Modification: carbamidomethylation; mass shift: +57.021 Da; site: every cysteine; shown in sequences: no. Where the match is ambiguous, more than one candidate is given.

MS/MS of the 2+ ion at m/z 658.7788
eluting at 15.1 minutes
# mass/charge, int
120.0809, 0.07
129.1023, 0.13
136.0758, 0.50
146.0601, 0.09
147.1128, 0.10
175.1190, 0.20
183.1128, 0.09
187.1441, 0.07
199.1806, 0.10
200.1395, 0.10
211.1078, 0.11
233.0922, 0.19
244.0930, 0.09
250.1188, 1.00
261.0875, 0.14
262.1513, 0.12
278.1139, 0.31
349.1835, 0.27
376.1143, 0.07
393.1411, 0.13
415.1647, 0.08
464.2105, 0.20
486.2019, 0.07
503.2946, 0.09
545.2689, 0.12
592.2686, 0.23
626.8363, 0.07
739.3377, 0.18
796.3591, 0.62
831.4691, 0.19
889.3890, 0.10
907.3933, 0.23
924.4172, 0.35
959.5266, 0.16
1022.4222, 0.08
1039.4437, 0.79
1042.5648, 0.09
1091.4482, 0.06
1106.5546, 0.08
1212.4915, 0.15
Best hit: NYDQGFQDSSR
Confidence: firm
Alternatives: -
PTMs: none; Theoretical neutral mass: 1315.5429 Da; Bond coverage: 9 of 10; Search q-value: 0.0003; Observed mass: 1315.543 Da
Labelled peaks: 120.0809 -> Imm-F | 136.0758 -> Imm-Y | 175.1190 -> y1 | 244.0930 -> internal DQ | 250.1188 -> a2 | 261.0875 -> b2-NH3 | 262.1513 -> y2 | 278.1139 -> b2 | 349.1835 -> y3 | 376.1143 -> b3-NH3 | 393.1411 -> b3 | 464.2105 -> y4 | 592.2686 -> y5 | 739.3377 -> y6 | 796.3591 -> y7 | 907.3933 -> y8-NH3 | 924.4172 -> y8 | 1022.4222 -> y9-NH3 | 1039.4437 -> y9

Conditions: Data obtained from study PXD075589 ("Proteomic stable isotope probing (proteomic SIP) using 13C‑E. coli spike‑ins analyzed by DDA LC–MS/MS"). Sample details: organism: mouse gut microbiome with Escherichia coli spike-in; material: feces peptides spiked with E. coli peptides; treatment: 13C-labeled E. coli peptide spike-in; dose: 2 atom% 13C. Proteolysis: trypsin. Instrument = Orbitrap Fusion; fragmentation = HCD.